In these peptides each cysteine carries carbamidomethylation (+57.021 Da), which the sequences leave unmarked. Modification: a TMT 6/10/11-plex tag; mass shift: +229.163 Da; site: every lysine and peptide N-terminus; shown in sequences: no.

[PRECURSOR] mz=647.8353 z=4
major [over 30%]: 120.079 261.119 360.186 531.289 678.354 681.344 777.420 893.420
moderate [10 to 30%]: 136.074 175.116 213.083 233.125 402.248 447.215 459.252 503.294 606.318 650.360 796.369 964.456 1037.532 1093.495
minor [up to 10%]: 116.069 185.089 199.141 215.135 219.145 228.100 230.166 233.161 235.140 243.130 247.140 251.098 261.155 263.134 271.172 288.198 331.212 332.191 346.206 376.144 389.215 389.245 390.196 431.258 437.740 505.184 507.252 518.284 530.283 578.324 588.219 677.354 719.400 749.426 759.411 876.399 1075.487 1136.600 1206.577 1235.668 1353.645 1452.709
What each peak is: b4 (678.354) | b3 (531.289) | b5 (777.420) | y5 (681.344) | internal-PY (261.119) | y7 (893.420) | immonium F (120.079) | internal-VPY (360.186) | y6 (796.369) | internal-PY-28 (233.125) | a4 (650.360) | y8 (964.456) | b7 (1037.532) | internal-VPYV (459.252) | y1 (175.116) | internal-PYVVF (606.318) | internal-PD (213.083) | y9 (1093.495) | immonium Y (136.074) | y7^2 (447.215) | b2 (402.248) | a3 (503.294) | y11 (1353.645) | y3 (389.245) | a5 (749.426) | y4 (518.284) | y10 (1206.577) | internal-PD-28 (185.089) | internal-FI-28 (233.161) | b8 (1136.600) | internal-FV (247.140) | b1 (331.212) | internal-FVPY (507.252) | y12 (1452.709) | y2 (288.198) | internal-PDY (376.144) | internal-FV-28 (219.145) | internal-YV (263.134) | internal-PDYE (505.184) | internal-VV (199.141) | internal-FIE (390.196) | y7-17 (876.399) | internal-FI (261.155) | internal-TL (215.135) | internal-PYVVFI (719.400) | whole tag (230.166) | y9-18 (1075.487) | internal-YV-28 (235.140) | internal-IE (243.130) | internal-VVF (346.206) | b5-18 (759.411) | b9 (1235.668) | y2-17 (271.172)
Candidates, best first:
  TAEFVPYVVFIEAPDYETLR | 0.99
Elemental formula: C120[13C]4H183N24[15N]O35
Calculated monoisotopic mass: 2587.3413 Da
Precursor error: -11.3 ppm
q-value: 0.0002
Species: Mus musculus

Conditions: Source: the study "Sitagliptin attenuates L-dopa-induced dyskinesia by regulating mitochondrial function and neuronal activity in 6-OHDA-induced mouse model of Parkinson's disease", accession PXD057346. In terms of species, the sample is from Mus musculus. Striatal proteins digested on S-Trap with trypsin/LysC, TMT 11-plex labelled, pooled, high-pH reversed-phase fractionated into 24 fractions; nanoLC on C18 with Orbitrap Exploris 240 plus FAIMS Pro (CV -45/-60), HCD MS/MS. Recorded for this sample: run type: fraction series; material: striatum; mixed conditions: vehicle + L-dopa and sitagliptin + L-dopa; fraction: fraction 03. The proteins had been digested by trypsin. How were the spectra acquired? On Orbitrap Exploris 240, using HCD.